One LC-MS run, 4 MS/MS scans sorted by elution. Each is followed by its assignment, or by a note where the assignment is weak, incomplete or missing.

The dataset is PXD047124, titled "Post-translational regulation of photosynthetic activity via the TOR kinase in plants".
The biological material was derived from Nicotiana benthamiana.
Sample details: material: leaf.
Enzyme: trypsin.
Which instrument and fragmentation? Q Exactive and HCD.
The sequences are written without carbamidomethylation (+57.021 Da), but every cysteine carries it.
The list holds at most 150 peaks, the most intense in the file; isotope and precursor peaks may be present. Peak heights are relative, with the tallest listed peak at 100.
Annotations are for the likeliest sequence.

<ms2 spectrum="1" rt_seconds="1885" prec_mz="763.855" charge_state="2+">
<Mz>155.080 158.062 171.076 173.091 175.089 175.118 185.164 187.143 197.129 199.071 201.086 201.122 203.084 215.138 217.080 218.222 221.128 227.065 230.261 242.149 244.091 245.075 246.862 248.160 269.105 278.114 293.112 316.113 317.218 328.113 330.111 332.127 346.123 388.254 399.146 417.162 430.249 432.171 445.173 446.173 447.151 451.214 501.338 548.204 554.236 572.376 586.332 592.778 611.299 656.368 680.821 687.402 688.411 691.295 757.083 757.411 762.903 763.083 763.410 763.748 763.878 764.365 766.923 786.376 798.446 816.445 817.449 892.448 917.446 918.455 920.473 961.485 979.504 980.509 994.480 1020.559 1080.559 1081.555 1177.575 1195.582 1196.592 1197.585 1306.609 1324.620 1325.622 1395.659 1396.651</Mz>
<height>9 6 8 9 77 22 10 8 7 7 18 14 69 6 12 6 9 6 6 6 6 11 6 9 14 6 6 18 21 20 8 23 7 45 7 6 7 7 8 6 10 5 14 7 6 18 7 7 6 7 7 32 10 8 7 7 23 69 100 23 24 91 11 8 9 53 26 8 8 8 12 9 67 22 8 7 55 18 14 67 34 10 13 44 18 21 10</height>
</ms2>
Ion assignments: no ion series assigned
Plausible peptides: not identified
Observed mass: 1525.695 Da

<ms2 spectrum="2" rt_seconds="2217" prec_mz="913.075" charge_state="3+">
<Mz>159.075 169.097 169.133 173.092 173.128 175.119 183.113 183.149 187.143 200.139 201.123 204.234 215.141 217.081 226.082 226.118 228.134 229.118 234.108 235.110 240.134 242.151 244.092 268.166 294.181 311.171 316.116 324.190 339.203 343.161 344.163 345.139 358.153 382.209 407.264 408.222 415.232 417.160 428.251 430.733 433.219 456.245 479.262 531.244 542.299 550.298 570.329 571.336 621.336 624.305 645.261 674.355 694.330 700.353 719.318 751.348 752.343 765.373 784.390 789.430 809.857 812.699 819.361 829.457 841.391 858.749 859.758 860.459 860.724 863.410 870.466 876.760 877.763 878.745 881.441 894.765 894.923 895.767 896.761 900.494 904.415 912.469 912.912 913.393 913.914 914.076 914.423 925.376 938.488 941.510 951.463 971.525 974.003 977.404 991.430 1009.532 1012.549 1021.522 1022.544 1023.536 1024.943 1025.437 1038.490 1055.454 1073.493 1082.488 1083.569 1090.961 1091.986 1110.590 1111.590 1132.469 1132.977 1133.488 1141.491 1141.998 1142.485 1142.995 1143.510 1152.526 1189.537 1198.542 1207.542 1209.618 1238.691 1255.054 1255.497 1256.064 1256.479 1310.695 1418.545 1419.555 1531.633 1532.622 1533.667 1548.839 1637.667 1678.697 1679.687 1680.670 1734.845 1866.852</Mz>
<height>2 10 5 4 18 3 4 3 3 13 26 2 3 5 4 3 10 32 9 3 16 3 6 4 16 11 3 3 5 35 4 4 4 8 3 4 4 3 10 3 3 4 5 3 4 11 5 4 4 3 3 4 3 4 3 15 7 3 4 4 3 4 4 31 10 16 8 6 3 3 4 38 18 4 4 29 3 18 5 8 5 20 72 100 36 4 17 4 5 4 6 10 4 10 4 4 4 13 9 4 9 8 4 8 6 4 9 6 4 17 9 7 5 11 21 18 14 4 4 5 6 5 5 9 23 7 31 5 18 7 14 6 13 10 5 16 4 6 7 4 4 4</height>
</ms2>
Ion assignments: 201.123 a2 | 217.081 y2-NH3 | 229.118 b2 | 234.108 y2 | 235.110 y2 M+1 | 343.161 b3 | 344.163 b3 M+1 | 345.139 y3-H2O | 428.251 a4 | 456.245 b4 | 819.361 y14^2+ | 1055.454 y18^2+ | 1090.961 y19^2+ | 1141.491 y20^2+ | 1141.998 y20^2+ M+1 | 1255.054 y22^2+
Plausible peptides:
1. VENITAEDLDADLEKYHAEAM(ox)Q(deam)TN (confidence 0.75)
2. VENITAEDLDADLEKYH(ox)AEAMQ(deam)TN (confidence 0.05)
Observed mass: 2736.203 Da

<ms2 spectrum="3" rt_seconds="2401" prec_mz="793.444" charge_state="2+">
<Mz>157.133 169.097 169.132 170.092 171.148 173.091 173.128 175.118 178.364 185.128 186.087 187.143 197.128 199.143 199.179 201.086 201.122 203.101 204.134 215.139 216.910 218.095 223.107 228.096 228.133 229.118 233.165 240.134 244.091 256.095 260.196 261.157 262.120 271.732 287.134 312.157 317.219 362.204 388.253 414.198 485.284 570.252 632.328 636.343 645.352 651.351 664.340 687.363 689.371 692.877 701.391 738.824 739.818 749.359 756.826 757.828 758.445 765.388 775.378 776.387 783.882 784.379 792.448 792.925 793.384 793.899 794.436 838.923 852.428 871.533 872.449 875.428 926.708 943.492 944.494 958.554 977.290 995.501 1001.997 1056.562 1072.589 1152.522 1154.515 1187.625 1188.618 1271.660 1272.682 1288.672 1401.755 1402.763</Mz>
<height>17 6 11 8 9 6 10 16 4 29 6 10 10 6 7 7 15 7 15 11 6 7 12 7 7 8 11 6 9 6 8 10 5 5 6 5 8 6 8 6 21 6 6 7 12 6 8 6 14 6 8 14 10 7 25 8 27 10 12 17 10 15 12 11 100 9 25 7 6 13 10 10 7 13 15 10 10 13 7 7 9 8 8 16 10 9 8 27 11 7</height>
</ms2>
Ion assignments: no ion series assigned
Plausible peptides: unassigned
Observed mass: 1584.873 Da

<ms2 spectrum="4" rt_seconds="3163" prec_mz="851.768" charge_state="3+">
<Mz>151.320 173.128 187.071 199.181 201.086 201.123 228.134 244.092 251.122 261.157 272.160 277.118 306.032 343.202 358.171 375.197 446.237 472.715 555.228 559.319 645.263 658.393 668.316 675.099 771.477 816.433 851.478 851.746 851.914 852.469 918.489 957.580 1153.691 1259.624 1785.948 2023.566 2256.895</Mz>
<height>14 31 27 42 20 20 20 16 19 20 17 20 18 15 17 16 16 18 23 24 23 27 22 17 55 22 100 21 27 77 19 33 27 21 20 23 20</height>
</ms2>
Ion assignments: 251.122 a2 | 261.157 y2 | 277.118 int. FE | 358.171 y3-NH3 | 375.197 y3 | 446.237 y4 | 555.228 b4 | 559.319 y5 | 645.263 int. PDNFGN | 658.393 y6 | 668.316 b5 | 771.477 y7 | 957.580 y9 | 1153.691 y11
Plausible peptides:
1. FMFELPDNFGNSPVSVIVLANNK picked at isotope +1 (confidence 0.90)
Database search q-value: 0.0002
Observed mass: 2552.282 Da (M+1 peak)
Order not shown by the fragments: F1-E4, P6-S12, P13-V14, S15-V16, N22-K23